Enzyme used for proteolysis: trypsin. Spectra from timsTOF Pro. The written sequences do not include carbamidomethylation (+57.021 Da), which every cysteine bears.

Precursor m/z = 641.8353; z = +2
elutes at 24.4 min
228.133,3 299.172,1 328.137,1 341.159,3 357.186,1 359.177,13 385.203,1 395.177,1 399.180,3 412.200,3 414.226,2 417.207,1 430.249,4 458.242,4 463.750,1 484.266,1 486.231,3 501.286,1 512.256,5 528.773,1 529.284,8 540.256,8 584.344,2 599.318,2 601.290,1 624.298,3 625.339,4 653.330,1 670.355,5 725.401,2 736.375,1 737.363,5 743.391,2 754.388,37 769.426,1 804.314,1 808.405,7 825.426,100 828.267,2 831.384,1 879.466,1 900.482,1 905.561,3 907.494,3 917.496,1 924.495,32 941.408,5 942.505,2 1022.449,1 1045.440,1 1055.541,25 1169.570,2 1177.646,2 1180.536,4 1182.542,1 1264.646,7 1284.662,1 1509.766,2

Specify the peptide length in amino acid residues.
The peptide has 12 residues.

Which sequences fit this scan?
{"LNMVAITQANAH": "very strong"}

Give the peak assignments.
228.133 -> b2, 341.159 -> y3, 359.177 -> b3, 412.200 -> y4, 430.249 -> a4, 458.242 -> b4, 501.286 -> a5, 512.256 -> b5-NH3, 529.284 -> b5, 540.256 -> y5, 625.339 -> b6-NH3, 725.401 -> b7-H2O, 736.375 -> y7-H2O, 737.363 -> y7-NH3, 754.388 -> y7, 808.405 -> y8-NH3, 825.426 -> y8, 924.495 -> y9, 942.505 -> b9, 1055.541 -> y10, 1169.570 -> y11